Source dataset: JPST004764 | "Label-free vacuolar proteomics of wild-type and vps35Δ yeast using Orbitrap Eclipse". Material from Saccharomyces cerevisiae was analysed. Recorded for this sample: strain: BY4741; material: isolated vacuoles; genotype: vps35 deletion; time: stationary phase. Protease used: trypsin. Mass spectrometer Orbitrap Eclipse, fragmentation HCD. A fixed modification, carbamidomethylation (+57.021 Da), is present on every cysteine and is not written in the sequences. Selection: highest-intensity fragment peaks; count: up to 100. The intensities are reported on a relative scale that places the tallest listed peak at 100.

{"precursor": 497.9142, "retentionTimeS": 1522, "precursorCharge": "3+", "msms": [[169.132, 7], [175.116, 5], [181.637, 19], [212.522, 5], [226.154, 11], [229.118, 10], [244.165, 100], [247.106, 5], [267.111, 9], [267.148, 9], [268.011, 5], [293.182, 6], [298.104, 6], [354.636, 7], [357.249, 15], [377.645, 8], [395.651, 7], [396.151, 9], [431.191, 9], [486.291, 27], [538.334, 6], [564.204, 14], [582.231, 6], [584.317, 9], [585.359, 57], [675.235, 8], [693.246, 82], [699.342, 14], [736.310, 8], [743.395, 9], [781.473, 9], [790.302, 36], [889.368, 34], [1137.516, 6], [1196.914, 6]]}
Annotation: 226.154 -> y2-H2O, 229.118 -> internal VE, 244.165 -> y2, 293.182 -> y5++, 298.104 -> b3-H2O, 357.249 -> y3, 395.651 -> b7-H2O++, 396.151 -> internal EEH, 486.291 -> y4, 564.204 -> b5-H2O, 585.359 -> y5, 693.246 -> b6-H2O, 781.473 -> y7, 790.302 -> b7-H2O, 889.368 -> b8-H2O
Rank 1: EGEEHEPVVEIPK
Est. probability: 90%
Also possible: n/a
Modified residues: none
Elemental formula: C65H102N16O24
Precursor mass error: -3.0 ppm
Bond coverage: 5 of 12
Peptide ends: one end was not made by the enzyme
Stretches of unproven order: E1-E6, P7-V8, P12-K13